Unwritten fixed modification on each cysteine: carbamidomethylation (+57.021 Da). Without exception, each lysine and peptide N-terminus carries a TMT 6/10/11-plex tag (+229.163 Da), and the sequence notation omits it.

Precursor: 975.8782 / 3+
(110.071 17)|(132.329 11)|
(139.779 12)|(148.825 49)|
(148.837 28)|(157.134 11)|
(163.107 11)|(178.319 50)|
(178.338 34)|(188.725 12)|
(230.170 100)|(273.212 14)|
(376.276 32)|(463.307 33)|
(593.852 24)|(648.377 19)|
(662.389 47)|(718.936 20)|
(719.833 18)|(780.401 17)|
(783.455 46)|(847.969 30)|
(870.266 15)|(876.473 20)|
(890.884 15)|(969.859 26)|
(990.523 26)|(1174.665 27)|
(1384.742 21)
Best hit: LEEKVEHLEEGPMIEQLSK 99%
Modifications: only the fixed ones | Elemental formula: C121[13C]12H220N27[15N]3O40S | Calculated mass: 2924.6137 Da | Share of listed intensity explained: 57% | Bond coverage: 9 of 18 | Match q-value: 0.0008 | Protein: Large ribosomal subunit protein mL42 (MRPL42, Q9Y6G3) | Taxon: Homo sapiens | Observed mass: 2924.613 Da
Annotation:
m/z 376.276: y(1)
m/z 463.307: y(2)
m/z 1174.665: y(8)
m/z 593.852: b(6)++
m/z 662.389: b(7)++
m/z 718.936: b(8)++
m/z 783.455: b(9)++
m/z 847.969: b(10)++
m/z 876.473: b(11)++
m/z 990.523: b(13)++
m/z 969.859: prec-H2O+++
m/z 110.071: Imm-H
m/z 230.170: tag ion

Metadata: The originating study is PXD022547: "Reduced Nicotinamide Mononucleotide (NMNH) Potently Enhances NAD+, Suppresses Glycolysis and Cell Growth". The biological material was derived from Homo sapiens. Sample details: material: cultured cells. The proteins were cleaved with trypsin. Spectra from Orbitrap Fusion Lumos, fragmentation method HCD.